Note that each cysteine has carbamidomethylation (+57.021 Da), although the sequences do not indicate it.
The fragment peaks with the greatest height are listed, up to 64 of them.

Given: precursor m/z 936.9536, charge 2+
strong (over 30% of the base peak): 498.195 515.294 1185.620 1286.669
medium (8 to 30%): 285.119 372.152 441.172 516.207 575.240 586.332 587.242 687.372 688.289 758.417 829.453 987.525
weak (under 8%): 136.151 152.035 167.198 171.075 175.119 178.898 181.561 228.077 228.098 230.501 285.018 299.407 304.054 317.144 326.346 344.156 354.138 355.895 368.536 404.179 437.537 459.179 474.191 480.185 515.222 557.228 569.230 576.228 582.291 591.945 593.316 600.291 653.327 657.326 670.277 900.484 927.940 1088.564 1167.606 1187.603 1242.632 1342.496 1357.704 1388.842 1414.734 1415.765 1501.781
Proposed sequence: [Acetyl]-AGGGSSGATPTSAAATAPSGVR (99%)
Theoretical neutral mass: 1871.8973 Da; Share of listed intensity explained: 86%; Backbone bonds with an ion: 17 of 21; From protein: Tubulinyl-Tyr carboxypeptidase 1 (VASH1, Q7L8A9); Precursor neutral mass: 1871.893 Da; Stretches of unproven order: A1-G2, P18-V21
Peak labels:
y1: 175.119
y5: 515.294
y6: 586.332
y7: 687.372
y8: 758.417
y9: 829.453
y10: 900.484
y11: 987.525
y12: 1088.564
y13: 1185.620
y13 2+: 593.316
y14: 1286.669
y15: 1357.704
y16: 1414.734
y17: 1501.781
b2: 171.075
b3: 228.098
b4: 285.119
b5: 372.152
b6: 459.179
b7: 516.207
b8: 587.242
b9: 688.289
y13-H2O: 1167.606
b5-H2O: 354.138
b6-H2O: 441.172
b7-H2O: 498.195
b8-H2O: 569.230
b9-H2O: 670.277
a5: 344.156
p-H2O 2+: 927.940
SGAT internal: 317.144

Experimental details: Origin (species): Homo sapiens. How were the ions fragmented? By HCD.